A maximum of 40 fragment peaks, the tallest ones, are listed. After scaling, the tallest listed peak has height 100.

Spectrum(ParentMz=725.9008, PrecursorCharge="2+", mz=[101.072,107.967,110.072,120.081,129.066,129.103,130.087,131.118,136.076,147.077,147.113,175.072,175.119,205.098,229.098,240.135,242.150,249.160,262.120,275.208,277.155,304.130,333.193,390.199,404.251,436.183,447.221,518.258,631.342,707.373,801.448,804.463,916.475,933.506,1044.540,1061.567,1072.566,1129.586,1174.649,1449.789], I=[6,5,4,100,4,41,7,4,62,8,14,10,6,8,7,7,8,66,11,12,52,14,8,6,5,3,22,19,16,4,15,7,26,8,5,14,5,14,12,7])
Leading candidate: not identified
Neutral mass: 1449.787 Da

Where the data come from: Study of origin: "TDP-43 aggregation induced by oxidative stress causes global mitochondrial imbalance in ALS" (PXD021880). Sampled organism(s): Mus musculus. The protein sample was treated with trypsin for digestion. What were the spectra measured on? Q Exactive HF. These are deconvoluted peaks, so an ion of higher charge, the precursor included, can appear at its 1+ m/z.